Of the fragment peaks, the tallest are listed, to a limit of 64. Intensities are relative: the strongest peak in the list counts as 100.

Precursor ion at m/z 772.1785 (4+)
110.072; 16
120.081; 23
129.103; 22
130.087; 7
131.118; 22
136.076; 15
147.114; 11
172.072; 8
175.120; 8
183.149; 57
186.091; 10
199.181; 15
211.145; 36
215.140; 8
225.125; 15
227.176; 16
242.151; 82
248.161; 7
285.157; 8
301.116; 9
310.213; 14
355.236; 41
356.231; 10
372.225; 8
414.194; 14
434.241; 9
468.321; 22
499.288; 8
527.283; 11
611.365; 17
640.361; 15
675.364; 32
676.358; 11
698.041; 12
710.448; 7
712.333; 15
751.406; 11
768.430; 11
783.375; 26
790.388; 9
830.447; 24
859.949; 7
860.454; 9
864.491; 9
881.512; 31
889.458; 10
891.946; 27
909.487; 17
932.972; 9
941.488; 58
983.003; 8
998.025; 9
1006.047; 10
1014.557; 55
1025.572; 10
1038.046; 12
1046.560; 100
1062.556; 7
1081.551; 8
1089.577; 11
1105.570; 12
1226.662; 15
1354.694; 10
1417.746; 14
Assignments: H immonium (110.072) | y1-H2O (129.103) | y1-NH3 (130.087) | y1 (147.114) | int(NG) (172.072) | int(IP-CO) (183.149) | int(II-CO) (199.181) | int(IP) (211.145) | b2-NH3 (225.125) | int(II) (227.176) | b2 (242.151) | int(NGI) (285.157) | int(ENG) (301.116) | int(PIV) (310.213) | b3 (355.236) | y3 (372.225) | b4 (468.321) | y5-CH4SO (611.365) | y5 (675.364) | y18+++ (698.041) | b6 (710.448) | y6 (790.388) | y15-CH4SO++ (859.949) | y15-CH4SO++ isotope (860.454) | b8-NH3 (864.491) | b8 (881.512) | y7 (889.458) | y15++ (891.946) | y16-CH4SO++ (909.487) | y16-NH3++ (932.972) | y16++ (941.488) | y17++ (998.025) | y18-CH4SO++ (1014.557) | y9-CH4SO (1025.572) | y18-NH3++ (1038.046) | y18++ (1046.560) | y9 (1089.577) | y11 (1354.694)
Matches:
1) LQIILENGIPIVSNQVQHSIVDM[+15.9949]RPQK (firm, 99%)
Monoisotopic mass: 3084.6754 Da | Precursor mass error: +3.1 ppm | Matched intensity: 72% | Backbone bonds with an ion: 16 of 26 | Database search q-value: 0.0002 | Measured neutral mass: 3084.685 Da
Further peaks fit a co-eluting peptide: RAPSGGADAIGQMFQGPELWTK/3 at m/z 773.05, with y2 (248.161) | y3 (434.241) | b9 (783.375) | y7 (830.447) | y9 (1105.570)

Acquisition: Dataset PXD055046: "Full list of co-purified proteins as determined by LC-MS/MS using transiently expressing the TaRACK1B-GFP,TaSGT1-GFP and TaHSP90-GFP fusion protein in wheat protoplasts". Sample: Triticum aestivum. Conditions of this sample: material: protoplasts; genotype: transient expression of TaSGT1-GFP; treatment: bait TaSGT1-GFP; time: 16 h after transfection; extract: immunoprecipitation eluate. The proteins had been digested by trypsin. The spectra were recorded with HCD fragmentation.